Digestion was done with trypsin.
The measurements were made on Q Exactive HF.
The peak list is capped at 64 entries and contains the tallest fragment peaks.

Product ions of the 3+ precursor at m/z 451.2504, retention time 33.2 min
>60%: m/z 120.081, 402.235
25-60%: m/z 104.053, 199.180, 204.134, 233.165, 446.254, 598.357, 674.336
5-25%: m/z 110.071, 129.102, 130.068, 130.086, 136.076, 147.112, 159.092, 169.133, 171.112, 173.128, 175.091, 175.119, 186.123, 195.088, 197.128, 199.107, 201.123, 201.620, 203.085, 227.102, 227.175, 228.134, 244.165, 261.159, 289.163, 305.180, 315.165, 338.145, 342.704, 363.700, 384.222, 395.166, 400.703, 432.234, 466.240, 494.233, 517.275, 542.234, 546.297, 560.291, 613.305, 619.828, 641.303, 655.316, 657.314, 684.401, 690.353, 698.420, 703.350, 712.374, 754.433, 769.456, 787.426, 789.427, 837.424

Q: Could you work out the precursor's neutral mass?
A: Mass (neutral) 1350.729 Da, computed as (m/z − 1.00728) × 3.

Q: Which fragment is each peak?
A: 147.112: y1 +K, 204.134: y2 +G, 305.180: y3 +T, 402.235: y4 +P, 201.620: y4^2, 598.357: y6 +PV, 754.433: y8 +GV, 446.254: y9^2 +H, 546.297: y11^2 +AE, 619.828: y12^2 +F, 261.159: b2 +LF, 655.316: b6, 129.102: y1-18, 130.086: y1-17, 186.123: y2-18, 384.222: y4-18, 233.165: a2, 169.133: int(VP-28), 171.112: int(PT-28), 195.088: int(HG), 197.128: int(VP), 199.107: int(PT), 338.145: int(AEH), 395.166: int(AEHG), 110.071: immonium H, 120.081: immonium F

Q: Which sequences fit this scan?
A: LFAEHGVPVPTGK (prob. 99%)

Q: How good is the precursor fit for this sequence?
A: The calculated value is m/z 451.2505, and the resulting error is -0.2 ppm.